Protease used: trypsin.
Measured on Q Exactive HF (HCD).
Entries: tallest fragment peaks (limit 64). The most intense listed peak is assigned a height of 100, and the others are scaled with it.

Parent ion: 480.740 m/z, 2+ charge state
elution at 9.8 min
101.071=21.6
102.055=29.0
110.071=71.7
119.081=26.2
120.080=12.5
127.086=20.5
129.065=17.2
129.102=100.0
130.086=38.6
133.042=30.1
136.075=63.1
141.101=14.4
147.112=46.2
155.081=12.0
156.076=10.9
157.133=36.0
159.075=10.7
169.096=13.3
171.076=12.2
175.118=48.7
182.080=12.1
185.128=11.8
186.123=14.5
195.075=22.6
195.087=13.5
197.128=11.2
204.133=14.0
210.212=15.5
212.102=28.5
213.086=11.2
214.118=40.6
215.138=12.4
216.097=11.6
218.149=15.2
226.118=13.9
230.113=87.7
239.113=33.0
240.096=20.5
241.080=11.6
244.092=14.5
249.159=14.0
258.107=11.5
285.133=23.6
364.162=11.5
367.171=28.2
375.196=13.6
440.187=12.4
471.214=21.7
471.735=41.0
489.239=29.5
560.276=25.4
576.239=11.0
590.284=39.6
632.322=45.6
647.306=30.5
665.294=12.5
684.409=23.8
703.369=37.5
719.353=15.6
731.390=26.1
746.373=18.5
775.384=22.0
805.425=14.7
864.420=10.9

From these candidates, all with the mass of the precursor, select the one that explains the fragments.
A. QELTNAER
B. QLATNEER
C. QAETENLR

A
Matched b and y ions stand at 6 for A, 1 for B and 1 for C.

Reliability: very strong, 99%
Ions assigned: 230.113 a2, 175.118 y1, 471.735 precursor-H2O 2+, 590.284 y5, 703.369 y6, 489.239 y4, 102.055 imm(E), 101.071 a1, 240.096 b2-H2O, 375.196 y3, 241.080 b2-NH3, 258.107 b2